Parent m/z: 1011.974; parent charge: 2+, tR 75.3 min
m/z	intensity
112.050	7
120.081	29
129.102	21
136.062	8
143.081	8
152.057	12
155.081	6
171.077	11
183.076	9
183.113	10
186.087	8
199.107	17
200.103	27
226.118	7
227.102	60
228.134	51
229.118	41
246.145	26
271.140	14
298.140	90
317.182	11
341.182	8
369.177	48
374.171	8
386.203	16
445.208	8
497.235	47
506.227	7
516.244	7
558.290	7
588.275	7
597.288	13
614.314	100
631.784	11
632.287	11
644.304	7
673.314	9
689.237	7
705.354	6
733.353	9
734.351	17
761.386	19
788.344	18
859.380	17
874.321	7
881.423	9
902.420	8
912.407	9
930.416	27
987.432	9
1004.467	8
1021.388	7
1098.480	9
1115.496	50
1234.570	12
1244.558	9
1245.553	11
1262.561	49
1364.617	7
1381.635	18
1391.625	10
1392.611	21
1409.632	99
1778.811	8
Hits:
* KLSGGDDDAAGQFFPEAAQV	secure, 99%
Mods: none; Theoretical neutral mass: 2021.9330 Da; Share of listed intensity explained: 81%; Bond coverage: 11 of 19; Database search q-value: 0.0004; Protein: Annexin A6 (ANXA6, P08133); Protein's organism: Homo sapiens; Observed mass: 2021.933 Da; Order not shown by the fragments: K1-D6, P15-A17, Q19-V20
Peak identities:
112.050	7	?
120.081	29	imm(F)
129.102	21	?
136.062	8	?
143.081	8	internal AA
152.057	12	?
155.081	6	?
171.077	11	?
183.076	9	?
183.113	10	?
186.087	8	internal GQ
199.107	17	internal PE-CO
200.103	27	internal AQ
226.118	7	?
227.102	60	internal PE
228.134	51	y2-H2O
229.118	41	y2-NH3
246.145	26	y2
271.140	14	internal AAQ
298.140	90	internal PEA
317.182	11	y3
341.182	8	?
369.177	48	internal PEAA
374.171	8	internal FPE
386.203	16	?
445.208	8	internal FPEA
497.235	47	internal PEAAQ
506.227	7	?
516.244	7	?
558.290	7	b6
588.275	7	?
597.288	13	y6-NH3
614.314	100	y6
631.784	11	b13++
632.287	11	b13++ 13C
644.304	7	?
673.314	9	b7
689.237	7	?
705.354	6	?
733.353	9	?
734.351	17	?
761.386	19	y7
788.344	18	b8
859.380	17	b9
874.321	7	?
881.423	9	?
902.420	8	a10
912.407	9	b10-H2O
930.416	27	b10
987.432	9	b11
1004.467	8	?
1021.388	7	?
1098.480	9	?
1115.496	50	b12
1234.570	12	a13
1244.558	9	b13-H2O
1245.553	11	b13-H2O 13C
1262.561	49	b13
1364.617	7	?
1381.635	18	a14
1391.625	10	b14-H2O
1392.611	21	b14-NH3
1409.632	99	b14
1778.811	8	?

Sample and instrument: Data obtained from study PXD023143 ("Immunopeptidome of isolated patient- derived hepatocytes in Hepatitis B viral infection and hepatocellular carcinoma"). The specimen is from Homo sapiens. The sample: extract: HLA-I bound peptides (immunoprecipitation). The experiment did not involve protease digestion of the sample. Spectra from Orbitrap Fusion Lumos, fragmentation method HCD.